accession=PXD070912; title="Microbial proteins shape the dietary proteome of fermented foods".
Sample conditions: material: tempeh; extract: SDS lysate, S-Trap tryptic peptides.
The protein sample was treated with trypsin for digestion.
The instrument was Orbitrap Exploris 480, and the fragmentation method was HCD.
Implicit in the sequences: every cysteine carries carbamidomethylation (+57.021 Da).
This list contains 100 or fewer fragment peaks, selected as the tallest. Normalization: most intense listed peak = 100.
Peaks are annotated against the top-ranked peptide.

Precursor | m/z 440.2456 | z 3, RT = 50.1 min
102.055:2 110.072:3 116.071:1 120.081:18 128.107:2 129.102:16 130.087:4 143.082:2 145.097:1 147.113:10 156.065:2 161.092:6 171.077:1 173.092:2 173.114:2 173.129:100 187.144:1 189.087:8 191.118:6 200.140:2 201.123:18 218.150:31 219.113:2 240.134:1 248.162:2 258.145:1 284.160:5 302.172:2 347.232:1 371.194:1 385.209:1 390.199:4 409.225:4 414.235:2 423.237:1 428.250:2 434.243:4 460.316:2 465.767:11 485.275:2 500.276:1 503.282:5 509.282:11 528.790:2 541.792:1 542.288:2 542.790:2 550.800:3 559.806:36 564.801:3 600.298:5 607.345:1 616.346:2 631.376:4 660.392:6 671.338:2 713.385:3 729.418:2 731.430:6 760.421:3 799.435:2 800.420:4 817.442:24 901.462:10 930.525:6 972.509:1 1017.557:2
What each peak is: y1 147.113, y2 218.150, y4 390.199, y5 503.282, y6 631.376, y7 760.421, y8 817.442, y8^2 409.225, y9 930.525, y9^2 465.767, y10 1017.557, y10^2 509.282, y11^2 559.806, y12^2 616.346, b2 201.123, b3 302.172, y1-H2O 129.102, y1-NH3 130.087, y2-H2O 200.140, y5-H2O 485.275, y8-NH3 800.420, y10-H2O^2 500.276, y11-H2O^2 550.800, y12-H2O^2 607.345, b3-H2O 284.160, b4-H2O 371.194, b11-H2O^2 542.288, a2 173.129, parent-H2O^3 434.243, int(TS-CO) 161.092, int(TS-H2O) 171.077, int(TS) 189.087, int(EK-H2O) 240.134, int(EK) 258.145, int(KLGD) 414.235, int(IGEK) 428.250, Imm-E 102.055, b11-H2O^2 M+1 542.790
Candidates:
#1 SLTSIGEKLGDAK: very high, 99%
Modifications: none | Chemical formula: C56H99N15O21 | Theoretical neutral mass: 1317.7140 Da | Mass error: +0.7 ppm | Matched intensity: 79% | Bonds covered: 11 of 12 | Residues whose order the peaks leave open: G10-D11